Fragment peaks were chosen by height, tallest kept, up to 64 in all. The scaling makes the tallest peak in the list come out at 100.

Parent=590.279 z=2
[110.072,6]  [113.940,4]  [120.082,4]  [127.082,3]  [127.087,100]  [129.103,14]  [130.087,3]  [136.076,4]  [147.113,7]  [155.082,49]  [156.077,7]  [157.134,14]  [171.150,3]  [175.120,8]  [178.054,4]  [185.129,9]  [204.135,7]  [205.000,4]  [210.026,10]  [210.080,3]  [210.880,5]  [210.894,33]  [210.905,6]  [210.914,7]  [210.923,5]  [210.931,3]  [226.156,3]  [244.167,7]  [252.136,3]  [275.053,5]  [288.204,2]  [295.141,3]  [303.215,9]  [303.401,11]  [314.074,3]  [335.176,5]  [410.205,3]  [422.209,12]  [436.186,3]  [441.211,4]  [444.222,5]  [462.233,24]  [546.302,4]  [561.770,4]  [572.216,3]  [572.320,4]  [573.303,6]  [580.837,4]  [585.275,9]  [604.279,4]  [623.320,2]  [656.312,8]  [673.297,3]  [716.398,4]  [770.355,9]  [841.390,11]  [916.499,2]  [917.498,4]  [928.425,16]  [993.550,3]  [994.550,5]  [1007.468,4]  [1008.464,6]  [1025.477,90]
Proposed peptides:
1) GPPSANAYSMGK (0.99)
Molecular formula: C50H78N14O17S
Matched intensity: 59%
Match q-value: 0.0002
Taxon: Drosophila melanogaster
Observed mass: 1178.543 Da
Termini: one end was not made by the enzyme
Order not shown by the fragments: none
Fragment assignments: 127.087 a2, 129.103 y1-H2O, 130.087 y1-NH3, 136.076 Y immonium, 147.113 y1, 155.082 b2, 204.135 y2, 252.136 b3, 335.176 y3, 410.205 b5, 422.209 y4, 436.186 internal-NAYS, 441.211 internal-PSANA, 561.770 y11 2+, 585.275 y5, 604.279 internal-PSANAY, 656.312 y6, 770.355 y7, 841.390 y8, 928.425 y9, 1007.468 y10-H2O, 1025.477 y10

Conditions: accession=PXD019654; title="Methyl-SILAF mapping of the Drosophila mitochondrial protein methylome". Organism of origin: Drosophila melanogaster. Proteins were subjected to digestion with trypsin. Fragmentation was done with HCD.